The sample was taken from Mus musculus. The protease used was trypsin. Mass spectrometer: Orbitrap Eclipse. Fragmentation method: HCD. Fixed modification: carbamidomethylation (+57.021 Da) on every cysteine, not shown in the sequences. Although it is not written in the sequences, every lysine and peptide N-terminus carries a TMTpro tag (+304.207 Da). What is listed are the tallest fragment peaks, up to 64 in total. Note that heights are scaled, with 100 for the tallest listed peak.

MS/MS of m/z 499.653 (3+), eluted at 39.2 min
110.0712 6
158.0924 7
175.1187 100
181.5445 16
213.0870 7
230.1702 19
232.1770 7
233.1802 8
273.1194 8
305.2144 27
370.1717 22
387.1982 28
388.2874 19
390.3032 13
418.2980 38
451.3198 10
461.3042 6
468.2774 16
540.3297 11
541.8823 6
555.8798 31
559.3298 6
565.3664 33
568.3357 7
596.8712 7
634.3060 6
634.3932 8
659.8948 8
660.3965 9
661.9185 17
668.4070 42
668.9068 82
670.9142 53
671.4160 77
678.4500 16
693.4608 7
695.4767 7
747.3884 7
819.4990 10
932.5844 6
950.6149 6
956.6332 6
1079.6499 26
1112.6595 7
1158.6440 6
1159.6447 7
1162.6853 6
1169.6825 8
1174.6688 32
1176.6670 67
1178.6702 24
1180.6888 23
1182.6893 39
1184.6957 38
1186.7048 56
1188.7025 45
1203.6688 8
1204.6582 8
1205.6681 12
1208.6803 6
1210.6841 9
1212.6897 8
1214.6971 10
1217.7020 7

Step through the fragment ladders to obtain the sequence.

Charge 3+ and m/z 499.653 put the neutral mass of the precursor at 1495.937 Da.

Series: y; read from: C-terminus; start: water plus a proton (19.018):
y1 175.1187: +156.1009 = R
y3 387.1982: +212.0795 = a gap (could be D + P, in either order)
y4 819.4990: +432.3008 = K(+304.21)
y5 932.5844: +113.0854 = L/I
y6 1079.6499: +147.0655 = F
The last y ion falls 417.29 short of MH+, which corresponds to L/I with the terminal +304.21

Start at 1.007 (a proton) and follow the b series from the N-terminus:
b1 418.2980: +417.2907 = L/I with the terminal +304.21
b2 565.3664: +147.0684 = F
b3 678.4500: +113.0836 = L/I

Sequence with mass gaps: LFLK[gap 212.0795]R. Each L may be isoleucine.

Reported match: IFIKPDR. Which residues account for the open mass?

Gap 212.0795 -> PD (212.080)
Peptide mass: 1495.937 Da (calculated).

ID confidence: 99%
Identified fragments:
- y1, 175.1187
- y3, 387.1982
- y4, 819.4990
- y5, 932.5844
- y6, 1079.6499
- y6 2+, 540.3297
- b1, 418.2980
- b2, 565.3664
- b3, 678.4500
- b4 2+, 555.8798
- b6 2+, 661.9185
- y1-NH3, 158.0924
- y2-NH3, 273.1194
- y3-NH3, 370.1717
- a1, 390.3032
- int FIK, 693.4608
- intact tag, 305.2144